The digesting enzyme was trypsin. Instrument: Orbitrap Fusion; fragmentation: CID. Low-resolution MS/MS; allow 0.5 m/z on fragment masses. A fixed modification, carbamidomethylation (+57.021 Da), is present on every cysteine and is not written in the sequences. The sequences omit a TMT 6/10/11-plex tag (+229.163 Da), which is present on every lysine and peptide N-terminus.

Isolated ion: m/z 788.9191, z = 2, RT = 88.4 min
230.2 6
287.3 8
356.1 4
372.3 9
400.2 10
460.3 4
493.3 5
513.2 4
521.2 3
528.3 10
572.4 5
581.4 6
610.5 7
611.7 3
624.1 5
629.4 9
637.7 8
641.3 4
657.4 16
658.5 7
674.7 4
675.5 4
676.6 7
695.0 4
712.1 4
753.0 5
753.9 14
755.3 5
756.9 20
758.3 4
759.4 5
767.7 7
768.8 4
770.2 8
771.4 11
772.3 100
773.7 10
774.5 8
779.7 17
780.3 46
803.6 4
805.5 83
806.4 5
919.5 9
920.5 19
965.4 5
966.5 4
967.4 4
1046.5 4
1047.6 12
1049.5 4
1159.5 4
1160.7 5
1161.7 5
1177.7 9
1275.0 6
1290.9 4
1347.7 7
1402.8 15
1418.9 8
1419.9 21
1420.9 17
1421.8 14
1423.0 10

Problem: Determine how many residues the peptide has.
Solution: A total of 11 residues.

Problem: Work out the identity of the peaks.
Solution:
- 805.5: y6
- 920.5: y7
- 1049.5: y8
- 1177.7: y9
- 1290.9: y10
- 287.3: b1
- 400.2: b2
- 528.3: b3
- 657.4: b4
- 772.3: b5
- 919.5: b6
- 1047.6: b7
- 1161.7: b8
- 1402.8: b10
- 641.3: y5-NH3
- 1159.5: y9-H2O
- 755.3: b5-NH3
- 372.3: a2
- 629.4: a4
- 780.3: precursor-H2O 2+
- 806.4: y6 M+1

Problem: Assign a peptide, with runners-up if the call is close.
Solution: GLQEDFQNLQR, high, 99%